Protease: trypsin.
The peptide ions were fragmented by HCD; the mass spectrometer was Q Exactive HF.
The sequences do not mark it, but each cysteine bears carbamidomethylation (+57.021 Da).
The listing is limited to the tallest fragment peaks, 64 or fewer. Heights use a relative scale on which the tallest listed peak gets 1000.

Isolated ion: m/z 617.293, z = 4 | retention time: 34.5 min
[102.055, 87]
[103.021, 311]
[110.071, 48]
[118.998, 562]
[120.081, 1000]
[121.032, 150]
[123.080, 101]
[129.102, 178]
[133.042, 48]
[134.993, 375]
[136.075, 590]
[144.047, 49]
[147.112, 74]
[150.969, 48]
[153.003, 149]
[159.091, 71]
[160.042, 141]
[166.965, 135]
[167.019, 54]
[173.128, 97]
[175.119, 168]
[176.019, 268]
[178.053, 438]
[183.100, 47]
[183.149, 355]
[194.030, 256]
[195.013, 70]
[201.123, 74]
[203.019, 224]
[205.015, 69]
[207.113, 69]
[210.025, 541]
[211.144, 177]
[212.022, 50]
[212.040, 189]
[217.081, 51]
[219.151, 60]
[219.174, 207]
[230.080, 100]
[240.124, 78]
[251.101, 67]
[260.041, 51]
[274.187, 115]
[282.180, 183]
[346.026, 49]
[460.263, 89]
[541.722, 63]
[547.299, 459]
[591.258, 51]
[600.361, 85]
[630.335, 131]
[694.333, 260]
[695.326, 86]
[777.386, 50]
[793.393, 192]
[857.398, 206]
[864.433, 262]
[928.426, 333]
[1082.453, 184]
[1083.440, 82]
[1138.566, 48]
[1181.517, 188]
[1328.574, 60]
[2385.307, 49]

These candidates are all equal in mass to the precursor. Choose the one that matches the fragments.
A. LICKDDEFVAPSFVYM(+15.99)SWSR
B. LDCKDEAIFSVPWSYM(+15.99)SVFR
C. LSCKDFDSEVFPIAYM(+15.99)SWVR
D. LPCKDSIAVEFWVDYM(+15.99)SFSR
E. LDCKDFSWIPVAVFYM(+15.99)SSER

Which one? C, LSCKDFDSEVFPIAYM(+15.99)SWVR. b and y ions matched to peaks: 2 for A, 1 for B, 14 for C, 2 for D and 1 for E.

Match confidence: high, 99%
Fragment annotation: y1 +R = 175.119, y2 +V = 274.187, y3 +W = 460.263, y4 +S = 547.299, y5 +M(+15.99) = 694.333, y6 +Y = 857.398, y7 +A = 928.426, y9 +PI = 1138.566, b2 +LS = 201.123, b9 = 1082.453, b9^2 = 541.722, b10 +V = 1181.517, b10^2 = 591.258, b11 +F = 1328.574, y5-CH4SO = 630.335, y6-CH4SO = 793.393, y7-CH4SO = 864.433, a2 = 173.128, PIA internal = 282.180, Imm-E = 102.055, Imm-F = 120.081, Imm-C(cam) = 133.042, Imm-Y = 136.075, Imm-W = 159.091